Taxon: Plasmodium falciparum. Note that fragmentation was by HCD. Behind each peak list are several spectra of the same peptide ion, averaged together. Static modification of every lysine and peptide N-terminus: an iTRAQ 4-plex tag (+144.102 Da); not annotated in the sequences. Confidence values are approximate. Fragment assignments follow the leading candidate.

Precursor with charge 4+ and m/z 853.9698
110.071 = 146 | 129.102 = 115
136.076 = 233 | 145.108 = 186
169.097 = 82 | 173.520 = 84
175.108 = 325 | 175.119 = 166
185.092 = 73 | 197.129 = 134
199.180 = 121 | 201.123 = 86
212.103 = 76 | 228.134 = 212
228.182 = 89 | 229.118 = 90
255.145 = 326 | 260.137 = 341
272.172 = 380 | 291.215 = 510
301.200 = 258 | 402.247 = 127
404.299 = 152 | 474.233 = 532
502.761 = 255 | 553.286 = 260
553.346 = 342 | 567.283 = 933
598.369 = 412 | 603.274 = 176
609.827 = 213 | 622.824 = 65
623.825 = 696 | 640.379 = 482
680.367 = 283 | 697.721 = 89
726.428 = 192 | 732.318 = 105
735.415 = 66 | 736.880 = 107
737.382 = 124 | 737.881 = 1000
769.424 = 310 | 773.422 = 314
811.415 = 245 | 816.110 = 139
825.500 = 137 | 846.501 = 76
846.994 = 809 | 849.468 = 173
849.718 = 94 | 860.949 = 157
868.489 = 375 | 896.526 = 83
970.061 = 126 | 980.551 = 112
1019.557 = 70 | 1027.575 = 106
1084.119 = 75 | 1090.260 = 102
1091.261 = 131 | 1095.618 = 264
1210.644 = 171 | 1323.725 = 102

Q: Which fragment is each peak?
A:
145.108 whole tag
169.097 int(PA)
175.119 y(1)
185.092 int(SP)
197.129 int(VP)
201.123 int(LD-CO)
228.134 int(QV)
229.118 int(LD)
255.145 y(2)-NH3
260.137 b(1)
272.172 y(2)
402.247 int(EK)
474.233 b(3)
502.761 b(6) 2+
553.346 y(5)
567.283 b(7) 2+
598.369 int(PKLD)
603.274 b(4)
623.825 b(8) 2+
640.379 y(6)
680.367 b(9) 2+
726.428 int(PKLDQ)
732.318 b(5)
737.881 b(10) 2+
769.424 y(7)
773.422 b(16) 3+
811.415 b(11) 2+
816.110 b(17) 3+
825.500 int(PKLDQV)
846.994 y(14) 2+
849.468 p-H2O 4+
849.718 p-NH3 4+
860.949 b(12) 2+
868.489 y(8)
896.526 y(15) 2+
970.061 y(16) 2+
980.551 y(23) 3+
1027.575 y(17) 2+
1084.119 y(18) 2+
1095.618 y(10)
1210.644 y(11)
1323.725 y(12)

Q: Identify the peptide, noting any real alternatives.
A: DVDEEKELLDFVPKLDQVVESPAIPR, probability 99%

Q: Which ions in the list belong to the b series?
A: b1, b3, b4, b5, b6, b7, b8, b9, b10, b11, b12, b16 and b17.